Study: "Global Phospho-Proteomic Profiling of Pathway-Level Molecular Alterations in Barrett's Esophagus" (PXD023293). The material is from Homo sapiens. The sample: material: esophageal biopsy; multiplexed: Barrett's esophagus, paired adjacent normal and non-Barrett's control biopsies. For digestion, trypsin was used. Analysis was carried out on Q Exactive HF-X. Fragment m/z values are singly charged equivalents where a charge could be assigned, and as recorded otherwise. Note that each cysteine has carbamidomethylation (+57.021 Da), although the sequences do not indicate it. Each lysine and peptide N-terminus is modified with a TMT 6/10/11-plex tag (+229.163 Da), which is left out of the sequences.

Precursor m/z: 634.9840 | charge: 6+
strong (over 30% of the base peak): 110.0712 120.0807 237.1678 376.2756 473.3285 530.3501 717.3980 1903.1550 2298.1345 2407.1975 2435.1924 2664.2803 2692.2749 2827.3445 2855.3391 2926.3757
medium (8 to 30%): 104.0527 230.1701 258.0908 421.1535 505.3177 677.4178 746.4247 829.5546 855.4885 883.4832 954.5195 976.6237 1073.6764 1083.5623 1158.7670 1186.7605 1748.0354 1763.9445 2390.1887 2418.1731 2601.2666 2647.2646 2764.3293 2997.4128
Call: TLTSGGHAEHEGKPYCNHPCYAAMFGPK - 99%
Mods: only the fixed ones
Theoretical neutral mass: 3803.8579 Da
Error: +0.6 ppm
Matched intensity: 77%
Bond coverage: 15 of 27
From protein: Cysteine-rich protein 1 (CRIP1, P50238)
Position in protein: 37-64
Precursor neutral mass: 3803.860 Da
Order not shown by the fragments: T1-G6, H10-K13, P14-N17, P19-C20
Annotated peaks:
imm. M	104.0527
imm. H	110.0712
imm. F	120.0807
intact tag	230.1701
y2^2+	237.1678
int(PC)	258.0908
y1	376.2756
int(PYC)	421.1535
y2	473.3285
y3	530.3501
y4	677.4178
b6	746.4247
a7	855.4885
b7	883.4832
b8	954.5195
b9	1083.5623
b13	1763.9445
b17	2298.1345
a18	2407.1975
b18-NH3	2418.1731
b18	2435.1924
a20	2664.2803
b20	2692.2749
a21	2827.3445
b21	2855.3391
b22	2926.3757
b23	2997.4128